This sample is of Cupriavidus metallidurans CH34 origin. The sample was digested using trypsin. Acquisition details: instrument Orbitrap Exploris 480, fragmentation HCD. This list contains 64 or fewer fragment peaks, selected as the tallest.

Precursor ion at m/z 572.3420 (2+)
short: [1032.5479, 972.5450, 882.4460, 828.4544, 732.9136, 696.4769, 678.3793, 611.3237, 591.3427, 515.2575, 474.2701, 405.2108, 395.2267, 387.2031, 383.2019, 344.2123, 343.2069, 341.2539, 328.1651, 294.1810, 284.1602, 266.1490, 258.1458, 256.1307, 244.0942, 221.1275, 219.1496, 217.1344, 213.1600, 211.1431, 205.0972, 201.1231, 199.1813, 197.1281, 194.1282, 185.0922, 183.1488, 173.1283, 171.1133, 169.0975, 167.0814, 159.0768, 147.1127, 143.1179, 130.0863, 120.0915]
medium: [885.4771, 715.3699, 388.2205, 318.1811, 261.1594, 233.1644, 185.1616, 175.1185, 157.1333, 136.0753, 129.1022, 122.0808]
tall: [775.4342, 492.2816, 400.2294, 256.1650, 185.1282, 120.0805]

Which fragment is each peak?
120.08 = Imm-F | 129.10 = y1-H2O+ | 130.09 = y1-NH3+ | 147.11 = y1+ | 157.13 = a2+ | 167.08 = int(PS-H2O) | 183.15 = int(LP-CO) | 185.09 = int(PS) | 185.13 = b2+ | 197.13 = int(VP) | 211.14 = int(LP) | 256.17 = b3+ | 266.15 = int(PSV-H2O) | 284.16 = int(PSV) | 294.18 = y2+ | 388.22 = y7++ | 395.23 = y3+ | 474.27 = y4-H2O+ | 492.28 = y4+ | 678.38 = y6+ | 775.43 = y7+

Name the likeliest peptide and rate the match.
#1 LAALPSVPTFK, firm, 99%
Apparently also in the isolation window: IFGLSIDPQR (2+, m/z 573.32): 175.12 = y1+ | 261.16 = b2+ | 318.18 = b3+ | 400.23 = y3+ | 515.26 = y4+ | 715.37 = y6+ | 828.45 = y7+ | 885.48 = y8+ | 1032.55 = y9+